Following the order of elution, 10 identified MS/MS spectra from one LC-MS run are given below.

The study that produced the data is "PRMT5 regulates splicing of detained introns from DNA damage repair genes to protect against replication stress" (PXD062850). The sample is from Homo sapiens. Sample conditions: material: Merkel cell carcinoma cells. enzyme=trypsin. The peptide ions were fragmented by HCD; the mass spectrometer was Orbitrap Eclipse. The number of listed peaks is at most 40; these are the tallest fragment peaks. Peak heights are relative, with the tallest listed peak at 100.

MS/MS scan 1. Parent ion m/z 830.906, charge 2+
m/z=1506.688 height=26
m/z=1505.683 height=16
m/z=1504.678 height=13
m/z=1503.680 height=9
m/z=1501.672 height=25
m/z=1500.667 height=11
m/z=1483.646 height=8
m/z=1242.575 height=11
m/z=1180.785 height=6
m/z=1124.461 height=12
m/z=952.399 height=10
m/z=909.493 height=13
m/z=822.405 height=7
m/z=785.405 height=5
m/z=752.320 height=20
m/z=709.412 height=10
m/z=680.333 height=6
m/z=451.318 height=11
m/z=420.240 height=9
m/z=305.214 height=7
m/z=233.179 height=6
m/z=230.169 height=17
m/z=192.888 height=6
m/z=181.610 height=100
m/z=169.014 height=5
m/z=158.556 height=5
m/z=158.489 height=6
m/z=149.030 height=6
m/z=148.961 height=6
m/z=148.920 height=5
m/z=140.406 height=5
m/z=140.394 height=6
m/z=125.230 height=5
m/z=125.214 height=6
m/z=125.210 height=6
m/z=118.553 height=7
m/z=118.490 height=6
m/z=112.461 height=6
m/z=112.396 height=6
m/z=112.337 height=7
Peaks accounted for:
* 451.318 = y_1 +K(tmtpro)
* 709.412 = y_4 +GNS
* 909.493 = y_6 +AE
* 420.240 = b_1 +(tmtpro)-D
* 752.320 = b_4 +C(cam)GD
* 952.399 = b_6 +AE
* 305.214 = whole tag
Putative peptide: (tmtpro)-DC(cam)GDAEGNSK(tmtpro) (probable, 90%)

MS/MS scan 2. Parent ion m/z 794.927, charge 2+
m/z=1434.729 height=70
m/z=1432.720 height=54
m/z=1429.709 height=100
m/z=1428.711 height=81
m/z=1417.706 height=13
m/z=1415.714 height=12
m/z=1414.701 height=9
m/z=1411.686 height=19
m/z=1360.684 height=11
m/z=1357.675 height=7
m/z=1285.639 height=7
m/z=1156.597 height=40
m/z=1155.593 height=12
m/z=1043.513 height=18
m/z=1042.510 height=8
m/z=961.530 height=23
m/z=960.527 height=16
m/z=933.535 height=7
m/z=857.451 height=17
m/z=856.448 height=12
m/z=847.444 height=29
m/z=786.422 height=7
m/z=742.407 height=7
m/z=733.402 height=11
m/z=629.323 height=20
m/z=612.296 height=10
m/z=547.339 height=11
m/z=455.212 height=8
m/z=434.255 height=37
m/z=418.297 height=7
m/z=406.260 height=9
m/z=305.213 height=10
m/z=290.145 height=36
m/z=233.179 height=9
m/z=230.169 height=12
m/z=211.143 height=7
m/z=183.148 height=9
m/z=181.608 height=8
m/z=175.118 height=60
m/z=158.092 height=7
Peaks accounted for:
* 175.118 = y_1 +R
* 290.145 = y_2 +D
* 629.323 = y_5 +PIE
* 742.407 = y_6 +L
* 856.448 = y_7 +N
* 1042.510 = y_9 +GE
* 1155.593 = y_10 +L
* 434.255 = b_1 +(tmtpro)-E
* 547.339 = b_2 +L
* 733.402 = b_4 +GE
* 847.444 = b_5 +N
* 960.527 = b_6 +L
* 158.092 = y_1-NH3
* 612.296 = y_5-NH3
* 406.260 = a_1
* 455.212 = int. PIED
* 305.213 = whole tag
Putative peptide: (tmtpro)-ELGENLPIEDR (confident, 99%)

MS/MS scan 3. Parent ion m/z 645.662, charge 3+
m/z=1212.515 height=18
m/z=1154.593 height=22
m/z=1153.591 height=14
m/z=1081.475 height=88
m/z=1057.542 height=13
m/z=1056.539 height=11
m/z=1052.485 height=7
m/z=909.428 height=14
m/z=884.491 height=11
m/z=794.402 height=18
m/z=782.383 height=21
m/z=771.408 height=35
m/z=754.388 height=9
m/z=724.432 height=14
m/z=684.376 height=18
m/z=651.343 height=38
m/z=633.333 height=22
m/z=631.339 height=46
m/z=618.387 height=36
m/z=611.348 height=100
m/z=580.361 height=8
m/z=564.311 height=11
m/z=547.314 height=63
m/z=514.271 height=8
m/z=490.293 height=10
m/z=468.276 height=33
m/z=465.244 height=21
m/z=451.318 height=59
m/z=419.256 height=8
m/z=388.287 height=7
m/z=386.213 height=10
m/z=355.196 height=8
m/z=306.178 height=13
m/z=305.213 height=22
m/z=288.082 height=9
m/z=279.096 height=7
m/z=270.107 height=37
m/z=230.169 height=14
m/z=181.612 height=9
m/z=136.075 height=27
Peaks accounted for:
* 386.213 = y_4
* 514.271 = y_5 +Q
* 684.376 = y_7 +GL
* 771.408 = y_8 +S
* 884.491 = y_9 +I
* 1056.539 = y_11 +GD
* 1153.591 = y_12 +P
* 465.244 = b_1 +(tmtpro)-C(cam)
* 564.311 = b_2 +V
* 651.343 = b_3 +S
* 782.383 = b_4 +M
* 754.388 = y_8-NH3
* 633.333 = b_3-H2O
* 270.107 = int. PGD
* 305.213 = whole tag
* 1057.542 = y_11 iso1
Putative peptide: (tmtpro)-C(cam)VSMPGDISGLQGGPR (confident, 99%)
Probably co-isolated: (tmtpro)-YYYDGDMIC(cam)K(tmtpro), 3+, precursor 645.99. Ions: y_1 451.318, y_2 611.348, b_2 631.339, y_3 724.432, b_3 794.402, b_4 909.428, b_6 1081.475, b_7 1212.515

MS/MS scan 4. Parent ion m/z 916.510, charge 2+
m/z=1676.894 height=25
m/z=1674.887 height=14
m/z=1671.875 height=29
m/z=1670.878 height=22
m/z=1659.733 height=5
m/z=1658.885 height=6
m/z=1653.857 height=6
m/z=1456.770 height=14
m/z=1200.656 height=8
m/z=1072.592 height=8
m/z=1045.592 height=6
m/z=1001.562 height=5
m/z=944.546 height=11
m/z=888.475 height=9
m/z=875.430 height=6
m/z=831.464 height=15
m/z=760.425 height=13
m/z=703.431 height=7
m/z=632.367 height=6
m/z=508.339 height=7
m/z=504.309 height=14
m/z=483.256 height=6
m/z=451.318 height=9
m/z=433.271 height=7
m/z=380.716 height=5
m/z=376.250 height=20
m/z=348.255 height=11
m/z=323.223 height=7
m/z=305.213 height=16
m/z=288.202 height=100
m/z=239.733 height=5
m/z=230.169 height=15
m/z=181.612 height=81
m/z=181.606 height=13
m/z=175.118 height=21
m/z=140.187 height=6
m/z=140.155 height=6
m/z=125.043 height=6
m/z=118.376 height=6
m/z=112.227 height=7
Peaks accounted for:
* 175.118 = y_1 +R
* 288.202 = y_2 +L
* 888.475 = y_8
* 1001.562 = y_9 +L
* 1072.592 = y_10 +A
* 1200.656 = y_11 +Q
* 1456.770 = y_14 +GAQ
* 376.250 = b_1 +(tmtpro)-A
* 433.271 = b_2 +G
* 504.309 = b_3 +A
* 632.367 = b_4 +Q
* 760.425 = b_5 +Q
* 831.464 = b_6 +A
* 944.546 = b_7 +L
* 1045.592 = b_8 +T
* 483.256 = y_4-NH3
* 348.255 = a_1
* 305.213 = whole tag
Putative peptide: (tmtpro)-AGAQQALTSLSPDLR (confident, 99%)

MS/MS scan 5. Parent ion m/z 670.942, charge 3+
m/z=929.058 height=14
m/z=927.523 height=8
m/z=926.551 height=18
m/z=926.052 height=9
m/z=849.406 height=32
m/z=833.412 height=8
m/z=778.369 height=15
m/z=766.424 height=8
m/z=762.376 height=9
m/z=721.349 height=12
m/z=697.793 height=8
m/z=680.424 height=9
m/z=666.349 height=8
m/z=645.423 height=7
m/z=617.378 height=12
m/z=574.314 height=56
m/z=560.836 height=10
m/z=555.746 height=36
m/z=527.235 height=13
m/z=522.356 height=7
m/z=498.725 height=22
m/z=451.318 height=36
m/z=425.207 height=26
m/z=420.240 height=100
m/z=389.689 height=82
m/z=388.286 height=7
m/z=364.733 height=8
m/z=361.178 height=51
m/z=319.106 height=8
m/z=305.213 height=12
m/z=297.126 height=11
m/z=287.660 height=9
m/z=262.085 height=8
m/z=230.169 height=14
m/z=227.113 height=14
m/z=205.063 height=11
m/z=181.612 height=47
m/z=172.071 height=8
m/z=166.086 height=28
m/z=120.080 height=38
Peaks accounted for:
* 166.086 = y_1 +F
* 297.126 = y_2 +M
* 420.240 = b_1 +(tmtpro)-D
* 574.314 = b_3 +PG
* 721.349 = b_4 +M(ox)
* 778.369 = b_5 +G
* 849.406 = b_6 +A
* 172.071 = int. GGG
* 262.085 = int. GM(ox)G
* 120.080 = F immonium
* 305.213 = whole tag
Putative peptide: (tmtpro)-DPGM(ox)GAM(ox)GGMGGGMGGGMF (probable, 90%)

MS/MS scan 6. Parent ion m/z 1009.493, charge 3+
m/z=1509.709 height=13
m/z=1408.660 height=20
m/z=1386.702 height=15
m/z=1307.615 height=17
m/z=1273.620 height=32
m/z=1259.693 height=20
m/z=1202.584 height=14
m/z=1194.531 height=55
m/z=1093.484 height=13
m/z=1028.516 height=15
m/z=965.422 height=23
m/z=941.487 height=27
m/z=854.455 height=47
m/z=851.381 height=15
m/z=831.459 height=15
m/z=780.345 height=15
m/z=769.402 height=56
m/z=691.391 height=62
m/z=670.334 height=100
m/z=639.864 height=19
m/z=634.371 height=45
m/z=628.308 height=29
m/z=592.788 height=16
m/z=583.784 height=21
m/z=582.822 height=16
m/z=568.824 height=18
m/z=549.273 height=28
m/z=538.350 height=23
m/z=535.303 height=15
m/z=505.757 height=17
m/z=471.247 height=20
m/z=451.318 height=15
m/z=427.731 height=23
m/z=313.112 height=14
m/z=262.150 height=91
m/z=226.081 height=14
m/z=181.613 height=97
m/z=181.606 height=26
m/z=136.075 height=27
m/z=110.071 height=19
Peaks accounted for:
* 262.150 = y_2 +SR
* 780.345 = y_8
* 851.381 = y_9 +A
* 965.422 = y_10 +N
* 1093.484 = y_11 +Q
* 1194.531 = y_12 +T
* 1307.615 = y_13 +L
* 1408.660 = y_14 +T
* 1509.709 = y_15 +T
* 535.303 = b_2 +(tmtpro)-ET
* 634.371 = b_3 +V
* 691.391 = b_4 +G
* 854.455 = b_5 +Y
* 941.487 = b_6 +S
* 1028.516 = b_7 +S
* 1202.584 = b_9 +SS
* 1273.620 = b_10 +A
* 1386.702 = b_11 +L
* 136.075 = Y immonium
Putative peptide: (tmtpro)-ETVGYSSSSALMTTLTQNASSSAADSR (probable, 90%)

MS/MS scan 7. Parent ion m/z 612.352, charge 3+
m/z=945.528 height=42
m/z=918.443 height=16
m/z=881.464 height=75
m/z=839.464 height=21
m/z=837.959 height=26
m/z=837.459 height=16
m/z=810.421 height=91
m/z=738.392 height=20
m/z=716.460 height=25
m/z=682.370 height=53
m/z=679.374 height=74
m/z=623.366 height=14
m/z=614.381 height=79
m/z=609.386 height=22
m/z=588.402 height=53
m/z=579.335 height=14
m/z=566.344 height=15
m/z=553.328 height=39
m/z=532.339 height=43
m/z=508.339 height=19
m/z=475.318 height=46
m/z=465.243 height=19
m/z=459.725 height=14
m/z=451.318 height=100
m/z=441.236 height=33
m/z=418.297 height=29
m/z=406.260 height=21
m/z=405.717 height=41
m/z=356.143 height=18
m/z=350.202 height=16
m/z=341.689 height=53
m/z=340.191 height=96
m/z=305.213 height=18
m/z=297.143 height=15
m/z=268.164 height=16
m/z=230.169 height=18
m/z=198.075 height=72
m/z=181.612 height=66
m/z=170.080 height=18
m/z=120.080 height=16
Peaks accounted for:
* 451.318 = y_1 +K(tmtpro)
* 614.381 = y_2 +Y
* 418.297 = b_1 +(tmtpro)-I
* 532.339 = b_2 +N
* 679.374 = b_3 +M(ox)
* 810.421 = b_4 +M
* 305.213 = whole tag
Putative peptide: (tmtpro)-INM(ox)MLANLYK(tmtpro) (confident, 99%)

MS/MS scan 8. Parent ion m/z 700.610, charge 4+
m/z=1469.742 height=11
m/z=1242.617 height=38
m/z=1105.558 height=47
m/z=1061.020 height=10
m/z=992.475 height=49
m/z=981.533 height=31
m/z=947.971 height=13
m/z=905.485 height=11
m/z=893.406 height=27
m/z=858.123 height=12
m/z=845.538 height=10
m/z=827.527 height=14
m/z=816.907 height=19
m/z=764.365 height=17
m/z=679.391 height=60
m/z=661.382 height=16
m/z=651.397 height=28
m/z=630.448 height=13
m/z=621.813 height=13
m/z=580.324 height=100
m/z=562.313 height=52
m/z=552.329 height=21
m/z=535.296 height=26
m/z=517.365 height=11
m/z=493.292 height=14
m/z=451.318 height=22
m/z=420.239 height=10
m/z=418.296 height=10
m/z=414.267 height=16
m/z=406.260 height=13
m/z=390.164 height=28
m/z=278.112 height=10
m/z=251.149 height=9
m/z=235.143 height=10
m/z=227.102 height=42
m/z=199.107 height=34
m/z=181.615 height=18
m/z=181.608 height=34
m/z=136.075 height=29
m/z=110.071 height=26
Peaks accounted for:
* 535.296 = y_5
* 764.365 = y_7 +ND
* 893.406 = y_8 +E
* 992.475 = y_9 +V
* 1105.558 = y_10 +L
* 1242.617 = y_11 +H
* 621.813 = y_11²⁺
* 1469.742 = y_13 +NL
* 816.907 = y_14²⁺ +Y
* 947.971 = y_16²⁺ +YV
* 1061.020 = y_18²⁺ +PE
* 406.260 = b_1 +(tmtpro)-T
* 493.292 = b_2 +S
* 580.324 = b_3 +S
* 679.391 = b_4 +V
* 905.485 = b_6 +PE
* 562.313 = b_3-H2O
* 661.382 = b_4-H2O
* 552.329 = a_3
* 651.397 = a_4
* 199.107 = int. PE-CO
* 227.102 = int. PE
* 251.149 = int. LH
* 278.112 = int. YN
* 390.164 = int. PEY
* 110.071 = H immonium
* 136.075 = Y immonium
Putative peptide: (tmtpro)-TSSVPEYVYNLHLVENDFVGGR (confident, 99%)

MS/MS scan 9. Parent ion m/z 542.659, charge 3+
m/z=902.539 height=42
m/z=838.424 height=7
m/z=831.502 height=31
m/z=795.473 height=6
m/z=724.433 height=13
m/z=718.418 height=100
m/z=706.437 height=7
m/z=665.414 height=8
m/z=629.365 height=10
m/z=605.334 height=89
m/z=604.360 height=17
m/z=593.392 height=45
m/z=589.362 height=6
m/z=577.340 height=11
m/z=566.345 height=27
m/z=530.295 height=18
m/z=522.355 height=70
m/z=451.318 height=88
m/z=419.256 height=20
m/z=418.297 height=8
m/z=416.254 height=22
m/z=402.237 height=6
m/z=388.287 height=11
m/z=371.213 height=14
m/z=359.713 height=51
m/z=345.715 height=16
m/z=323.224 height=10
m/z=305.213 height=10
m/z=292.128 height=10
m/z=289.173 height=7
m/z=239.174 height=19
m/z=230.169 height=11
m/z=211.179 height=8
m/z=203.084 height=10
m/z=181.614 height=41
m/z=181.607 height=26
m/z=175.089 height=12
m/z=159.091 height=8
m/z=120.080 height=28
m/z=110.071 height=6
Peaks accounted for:
* 451.318 = y_1 +K(tmtpro)
* 522.355 = y_2 +A
* 593.392 = y_3 +A
* 724.433 = y_4 +M
* 795.473 = y_5 +A
* 604.360 = y_8²⁺ +WLL
* 419.256 = b_1 +(tmtpro)-N
* 605.334 = b_2 +W
* 718.418 = b_3 +L
* 831.502 = b_4 +L
* 902.539 = b_5 +A
* 577.340 = a_2
* 175.089 = int. AM-CO
* 203.084 = int. AM
* 159.091 = W immonium
* 305.213 = whole tag
Putative peptide: (tmtpro)-NWLLAMAAK(tmtpro) (confident, 99%)

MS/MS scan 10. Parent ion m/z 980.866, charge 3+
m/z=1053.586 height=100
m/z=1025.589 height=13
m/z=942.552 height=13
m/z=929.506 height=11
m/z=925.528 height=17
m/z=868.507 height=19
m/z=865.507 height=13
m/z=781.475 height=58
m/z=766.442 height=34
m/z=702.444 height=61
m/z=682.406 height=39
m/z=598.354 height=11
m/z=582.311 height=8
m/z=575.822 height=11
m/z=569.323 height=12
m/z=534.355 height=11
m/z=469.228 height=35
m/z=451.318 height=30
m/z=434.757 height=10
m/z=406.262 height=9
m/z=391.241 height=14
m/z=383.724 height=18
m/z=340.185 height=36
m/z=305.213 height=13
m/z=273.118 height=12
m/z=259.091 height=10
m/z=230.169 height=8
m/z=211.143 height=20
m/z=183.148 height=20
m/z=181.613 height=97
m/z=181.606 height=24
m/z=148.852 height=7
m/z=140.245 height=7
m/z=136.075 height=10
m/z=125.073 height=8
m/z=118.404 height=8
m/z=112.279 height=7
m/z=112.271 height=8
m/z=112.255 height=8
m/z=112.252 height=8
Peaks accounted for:
* 451.318 = y_1 +K(tmtpro)
* 598.354 = y_2 +M(ox)
* 766.442 = y_4 +PA
* 383.724 = y_4²⁺
* 929.506 = y_5 +Y
* 406.262 = b_1 +(tmtpro)-T
* 569.323 = b_2 +Y
* 682.406 = b_3 +L
* 781.475 = b_4 +V
* 868.507 = b_5 +S
* 925.528 = b_6 +G
* 1053.586 = b_7 +Q
* 534.355 = y_2-CH4SO
* 702.444 = y_4-CH4SO
* 865.507 = y_5-CH4SO
* 1025.589 = a_7
* 183.148 = int. PL-CO
* 211.143 = int. PL
* 259.091 = int. EE
* 273.118 = int. SGQ
* 340.185 = int. PLE
* 469.228 = int. PLEE
* 582.311 = int. PLEEI
* 136.075 = Y immonium
* 305.213 = whole tag
Putative peptide: (tmtpro)-TYLVSGQPLEEIITYYPAM(ox)K(tmtpro) (confident, 99%)